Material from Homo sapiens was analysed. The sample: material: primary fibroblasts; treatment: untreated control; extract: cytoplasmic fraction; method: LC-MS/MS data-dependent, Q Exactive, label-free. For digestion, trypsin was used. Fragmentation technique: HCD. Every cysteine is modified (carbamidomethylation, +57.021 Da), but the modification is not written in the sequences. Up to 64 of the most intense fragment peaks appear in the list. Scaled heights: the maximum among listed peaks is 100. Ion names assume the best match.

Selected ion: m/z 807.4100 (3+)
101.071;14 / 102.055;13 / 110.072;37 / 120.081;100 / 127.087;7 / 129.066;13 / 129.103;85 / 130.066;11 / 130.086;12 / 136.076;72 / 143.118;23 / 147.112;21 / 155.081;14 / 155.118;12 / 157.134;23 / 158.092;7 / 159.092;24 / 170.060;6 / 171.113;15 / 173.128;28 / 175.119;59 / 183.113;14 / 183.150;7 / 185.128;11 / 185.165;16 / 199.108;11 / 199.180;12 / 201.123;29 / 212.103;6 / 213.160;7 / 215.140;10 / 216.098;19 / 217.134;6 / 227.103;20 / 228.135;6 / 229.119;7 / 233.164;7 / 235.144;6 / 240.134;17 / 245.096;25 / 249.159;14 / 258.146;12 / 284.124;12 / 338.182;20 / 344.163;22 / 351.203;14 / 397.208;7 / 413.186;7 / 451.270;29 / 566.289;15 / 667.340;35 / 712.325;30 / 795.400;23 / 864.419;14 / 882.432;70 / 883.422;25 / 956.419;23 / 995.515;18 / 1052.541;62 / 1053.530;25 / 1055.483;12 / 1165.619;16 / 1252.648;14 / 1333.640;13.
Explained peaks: 175.119 = y(1)+, 338.182 = y(2)+, 451.270 = y(3)+, 566.289 = y(4)+, 667.340 = y(5)+, 795.400 = y(6)+, 882.432 = y(7)+, 995.515 = y(8)+, 1052.541 = y(9)+, 1165.619 = y(10)+, 1252.648 = y(11)+, 171.113 = b(2)+, 397.208 = b(4)+, 712.325 = b(6)+, 956.419 = b(8)+, 1055.483 = b(9)+, 158.092 = y(1)-NH3+, 864.419 = y(7)-H2O+, 143.118 = a(2)+, 127.087 = GP-CO internal, 155.081 = GP internal, 173.128 = LS-CO internal, 183.113 = LS-H2O internal, 185.165 = VL-CO internal, 199.108 = PE-CO internal, 201.123 = LS internal, 213.160 = VL internal, 216.098 = SQ internal, 227.103 = PE internal, 229.119 = DI internal, 240.134 = SLG-H2O internal, 245.096 = PM(ox) internal, 258.146 = SLG internal, 284.124 = GPE internal, 344.163 = PM(ox)V internal, 101.071 = immonium Q, 102.055 = immonium E, 136.076 = immonium Y, 159.092 = immonium W
Proposed peptide: LGPEWEPM(ox)VLSLGLSQTDIYR
P(correct): 99%
Alternatives: none in contention
Modified residues: oxidation on M8
Formula: C109H170N26O34S
Monoisotopic mass: 2419.2093 Da
Precursor error: -0.5 ppm
Explained intensity: 64%
Taxon: Homo sapiens
Measured neutral mass: 2419.208 Da
Residues whose order the peaks leave open: L1-G2, P3-E4, W5-E6, P7-M8